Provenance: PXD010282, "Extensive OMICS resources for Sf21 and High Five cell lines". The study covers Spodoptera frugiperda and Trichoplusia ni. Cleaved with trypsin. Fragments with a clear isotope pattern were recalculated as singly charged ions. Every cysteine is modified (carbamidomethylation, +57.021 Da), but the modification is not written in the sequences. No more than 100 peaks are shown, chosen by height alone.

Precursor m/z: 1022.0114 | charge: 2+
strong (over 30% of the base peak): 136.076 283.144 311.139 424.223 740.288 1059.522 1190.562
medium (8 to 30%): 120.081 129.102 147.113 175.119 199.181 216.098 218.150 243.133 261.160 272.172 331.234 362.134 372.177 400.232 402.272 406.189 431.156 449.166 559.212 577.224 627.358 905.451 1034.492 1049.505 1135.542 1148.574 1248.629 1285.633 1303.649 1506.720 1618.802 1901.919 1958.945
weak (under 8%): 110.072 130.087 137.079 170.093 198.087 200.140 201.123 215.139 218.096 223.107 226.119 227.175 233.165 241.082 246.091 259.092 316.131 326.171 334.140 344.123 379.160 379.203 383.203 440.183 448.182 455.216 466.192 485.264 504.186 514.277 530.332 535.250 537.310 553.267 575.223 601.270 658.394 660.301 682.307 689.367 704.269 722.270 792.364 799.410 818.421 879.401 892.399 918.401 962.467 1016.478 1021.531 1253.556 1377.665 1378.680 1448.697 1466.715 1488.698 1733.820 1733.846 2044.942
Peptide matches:
1) YFLIEELTESCQQALAK, 99%
Modified residues: only the fixed ones | Elemental formula: C91H143N21O30S | Matched intensity: 42% | Bonds covered: 15 of 16 | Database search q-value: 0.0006 | From protein: BTB/POZ domain-containing adapter for CUL3-mediated RhoA degradation protein 3 (LOC118266939, A0A2H1WJY7) | Species: Spodoptera frugiperda
Fragment ions: 147.113 y1, 218.150 y2, 331.234 y3, 402.272 y4, 530.332 y5, 658.394 y6, 818.421 y7, 905.451 y8, 1034.492 y9, 1135.542 y10, 1248.629 y11, 1377.665 y12, 1506.720 y13, 311.139 b2, 424.223 b3, 537.310 b4, 129.102 y1-H2O, 130.087 y1-NH3, 200.140 y2-H2O, 201.123 y2-NH3, 1016.478 y9-H2O, 1488.698 y13-H2O, 283.144 a2, 372.177 IEE internal, 485.264 LIEE internal, 504.186 SCQQ internal, 120.081 immonium F, 136.076 immonium Y, 137.079 immonium Y+i